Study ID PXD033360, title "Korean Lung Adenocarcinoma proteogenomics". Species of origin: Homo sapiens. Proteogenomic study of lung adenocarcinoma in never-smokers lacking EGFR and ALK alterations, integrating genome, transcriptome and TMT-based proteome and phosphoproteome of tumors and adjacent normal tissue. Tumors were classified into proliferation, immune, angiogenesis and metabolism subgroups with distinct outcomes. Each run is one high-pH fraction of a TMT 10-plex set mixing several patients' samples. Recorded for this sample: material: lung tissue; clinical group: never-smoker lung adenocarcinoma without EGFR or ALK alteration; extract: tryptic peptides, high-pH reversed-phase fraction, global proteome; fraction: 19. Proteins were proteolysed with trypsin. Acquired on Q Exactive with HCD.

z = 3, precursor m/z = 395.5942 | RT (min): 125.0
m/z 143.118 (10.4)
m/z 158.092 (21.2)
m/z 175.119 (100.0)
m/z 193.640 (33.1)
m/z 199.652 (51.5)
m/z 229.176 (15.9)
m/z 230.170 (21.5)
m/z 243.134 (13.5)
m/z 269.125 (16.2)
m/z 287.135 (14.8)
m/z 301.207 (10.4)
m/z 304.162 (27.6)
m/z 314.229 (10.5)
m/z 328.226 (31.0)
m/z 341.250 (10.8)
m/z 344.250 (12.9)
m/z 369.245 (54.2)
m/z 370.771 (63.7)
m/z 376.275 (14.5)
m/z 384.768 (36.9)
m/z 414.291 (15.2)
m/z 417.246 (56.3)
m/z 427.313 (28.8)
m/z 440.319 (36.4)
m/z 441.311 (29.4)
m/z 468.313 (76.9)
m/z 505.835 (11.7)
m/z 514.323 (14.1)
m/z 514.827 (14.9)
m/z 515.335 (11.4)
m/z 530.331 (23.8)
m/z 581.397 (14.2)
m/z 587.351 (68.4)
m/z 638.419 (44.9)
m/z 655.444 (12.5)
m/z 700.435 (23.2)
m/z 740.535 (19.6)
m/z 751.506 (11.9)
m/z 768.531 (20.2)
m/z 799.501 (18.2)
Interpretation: [TMT6plex]-RVLGLLER, probability 99%
Molecular formula: C50[13C]4H98N15[15N]O13
Calculated monoisotopic mass: 1183.7604 Da
Precursor mass error: +0.3 ppm
Share of listed intensity explained: 65%
Bonds covered: 7 of 7
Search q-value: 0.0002
Protein: Nondiscriminating glutamyl-tRNA synthetase EARS2, mitochondrial (EARS2, Q5JPH6)
Species: Homo sapiens
Residues the ladder does not order: none
Ion assignments:
175.119,y1
468.313,b2-17
587.351,y5
417.246,y3
638.419,b4-17
384.768,b5(2+)
193.640,b1(2+)
328.226,b4(2+)
441.311,b6(2+)
304.162,y2
530.331,y4
700.435,y6
230.170,tag ion
158.092,y1-17
768.531,b5
740.535,a5
799.501,y7
287.135,y2-17
581.397,b3-17
243.134,LE internal
655.444,b4
751.506,b5-17
505.835,b7(2+)